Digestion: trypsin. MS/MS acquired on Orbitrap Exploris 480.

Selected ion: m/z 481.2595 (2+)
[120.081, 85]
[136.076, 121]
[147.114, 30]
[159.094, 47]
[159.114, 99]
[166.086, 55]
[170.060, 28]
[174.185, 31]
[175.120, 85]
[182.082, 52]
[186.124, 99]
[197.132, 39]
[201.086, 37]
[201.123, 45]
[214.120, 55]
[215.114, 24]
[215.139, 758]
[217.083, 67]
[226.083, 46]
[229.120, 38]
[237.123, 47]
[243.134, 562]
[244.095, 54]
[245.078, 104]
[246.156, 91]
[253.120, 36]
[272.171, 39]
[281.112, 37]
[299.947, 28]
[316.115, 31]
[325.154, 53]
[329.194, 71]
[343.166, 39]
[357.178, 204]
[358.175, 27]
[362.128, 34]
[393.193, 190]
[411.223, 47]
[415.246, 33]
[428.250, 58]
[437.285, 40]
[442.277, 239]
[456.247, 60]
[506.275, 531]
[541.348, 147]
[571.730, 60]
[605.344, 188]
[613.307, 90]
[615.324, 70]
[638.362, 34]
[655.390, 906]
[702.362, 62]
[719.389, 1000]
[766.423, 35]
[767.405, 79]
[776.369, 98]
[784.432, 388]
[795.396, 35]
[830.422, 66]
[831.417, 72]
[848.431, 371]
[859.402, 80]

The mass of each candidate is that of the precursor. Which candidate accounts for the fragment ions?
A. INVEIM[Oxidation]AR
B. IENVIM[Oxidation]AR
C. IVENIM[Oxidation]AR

B, that is, IENVIM[Oxidation]AR. b and y ions with a match: 6 for A, 10 for B and 6 for C.

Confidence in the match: 99%
Fragment matches: [(175.120, "y1"), (246.156, "y2"), (393.193, "y3"), (506.275, "y4"), (605.344, "y5"), (719.389, "y6"), (848.431, "y7"), (243.134, "b2"), (357.178, "b3"), (456.247, "b4"), (329.194, "y3-CH4SO"), (442.277, "y4-CH4SO"), (541.348, "y5-CH4SO"), (655.390, "y6-CH4SO"), (702.362, "y6-NH3"), (784.432, "y7-CH4SO"), (830.422, "y7-H2O"), (215.139, "a2"), (428.250, "a4"), (186.124, "int(NV-CO)"), (214.120, "int(NV)"), (226.083, "int(EN-H2O)"), (244.095, "int(EN)")]